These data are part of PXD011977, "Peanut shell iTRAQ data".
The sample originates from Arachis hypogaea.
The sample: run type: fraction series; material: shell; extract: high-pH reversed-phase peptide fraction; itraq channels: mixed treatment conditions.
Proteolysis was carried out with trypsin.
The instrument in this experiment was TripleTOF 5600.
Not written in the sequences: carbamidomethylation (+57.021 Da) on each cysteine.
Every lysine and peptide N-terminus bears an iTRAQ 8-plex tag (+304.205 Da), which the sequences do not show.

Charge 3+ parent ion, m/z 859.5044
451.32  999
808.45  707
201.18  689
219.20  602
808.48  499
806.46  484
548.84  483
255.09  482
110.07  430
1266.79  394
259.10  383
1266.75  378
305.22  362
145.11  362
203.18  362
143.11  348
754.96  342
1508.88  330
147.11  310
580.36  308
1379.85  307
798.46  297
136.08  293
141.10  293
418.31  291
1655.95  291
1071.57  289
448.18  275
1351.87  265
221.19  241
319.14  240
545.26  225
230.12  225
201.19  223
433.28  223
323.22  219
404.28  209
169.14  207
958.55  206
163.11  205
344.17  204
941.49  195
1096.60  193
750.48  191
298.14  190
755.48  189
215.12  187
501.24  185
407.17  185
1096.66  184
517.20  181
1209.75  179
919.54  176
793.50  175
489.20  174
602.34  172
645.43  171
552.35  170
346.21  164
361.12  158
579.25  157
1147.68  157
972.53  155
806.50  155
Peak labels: 451.32: y1 +K | 580.36: y2 +E | 808.45: y4 +PM | 1096.66: b4 | 548.84: b4 2+ | 1209.75: b5 +L | 1266.75: b6 +G | 1379.85: b7 +L | 1508.88: b8 +E | 754.96: b8 2+ | 1655.95: b9 +F
Sequences that fit:
1. KLMDLGLEFIPMEK (0.99)
Theoretical neutral mass: 2575.4886 Da | Matched intensity: 24% | Bonds covered: 9 of 13 | Order taken from the database: K1-D4, P11-M12